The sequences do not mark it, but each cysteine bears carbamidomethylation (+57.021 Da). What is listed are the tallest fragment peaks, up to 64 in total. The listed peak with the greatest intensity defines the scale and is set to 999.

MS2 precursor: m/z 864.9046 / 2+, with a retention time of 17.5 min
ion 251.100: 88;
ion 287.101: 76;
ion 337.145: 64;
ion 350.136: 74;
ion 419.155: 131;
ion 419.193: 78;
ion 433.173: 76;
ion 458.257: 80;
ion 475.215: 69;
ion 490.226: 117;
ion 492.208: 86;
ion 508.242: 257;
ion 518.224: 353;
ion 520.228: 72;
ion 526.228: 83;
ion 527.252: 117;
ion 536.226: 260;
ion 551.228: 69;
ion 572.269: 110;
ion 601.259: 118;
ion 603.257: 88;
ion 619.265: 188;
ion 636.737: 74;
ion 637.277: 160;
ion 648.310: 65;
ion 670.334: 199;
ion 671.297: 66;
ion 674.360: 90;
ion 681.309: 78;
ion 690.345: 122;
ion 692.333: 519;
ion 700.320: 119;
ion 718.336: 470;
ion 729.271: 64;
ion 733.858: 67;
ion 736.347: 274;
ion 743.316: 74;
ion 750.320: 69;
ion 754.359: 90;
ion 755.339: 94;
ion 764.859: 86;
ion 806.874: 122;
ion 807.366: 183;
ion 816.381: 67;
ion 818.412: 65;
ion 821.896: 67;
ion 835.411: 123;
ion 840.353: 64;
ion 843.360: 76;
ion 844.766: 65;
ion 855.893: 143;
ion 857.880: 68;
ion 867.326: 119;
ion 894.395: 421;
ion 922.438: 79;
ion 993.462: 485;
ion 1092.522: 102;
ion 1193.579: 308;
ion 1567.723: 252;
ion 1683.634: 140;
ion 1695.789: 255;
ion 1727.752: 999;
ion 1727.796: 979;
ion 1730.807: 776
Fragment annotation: 692.333 (y6+), 807.366 (y7+), 894.395 (y8+), 993.462 (y9+), 1092.522 (y10+), 1193.579 (y11+), 690.345 (y13++), 350.136 (b3+), 536.226 (b5+), 637.277 (b6+), 736.347 (b7+), 835.411 (b8+), 922.438 (b9+), 419.155 (b4-H2O+), 518.224 (b5-H2O+), 619.265 (b6-H2O+), 718.336 (b7-H2O+), 251.100 (a2+), 508.242 (a5+), 855.893 (p-H2O++)
Suggested sequence: N[+0.9840]YASVTVVSDPADYAR
Assignment confidence: probable
Elemental formula: C75H113N19O28 | Explained intensity: 42% | Stretches of unproven order: N1-A3, S4-V5, P11-R16

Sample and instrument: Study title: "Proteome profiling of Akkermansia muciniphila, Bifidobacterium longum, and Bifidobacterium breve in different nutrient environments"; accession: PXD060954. Species: Akkermansia muciniphila ATCC BAA-835. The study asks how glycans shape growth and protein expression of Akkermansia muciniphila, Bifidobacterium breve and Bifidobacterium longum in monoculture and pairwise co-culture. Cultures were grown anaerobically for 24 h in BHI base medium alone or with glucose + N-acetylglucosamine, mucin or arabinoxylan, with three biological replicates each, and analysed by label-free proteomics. The sample: strain: ATCC BAA-835; treatment: monoculture; medium: BHI base medium; material: cell pellet; time: 24 h. Protein cleavage by trypsin. MS used: timsTOF Pro.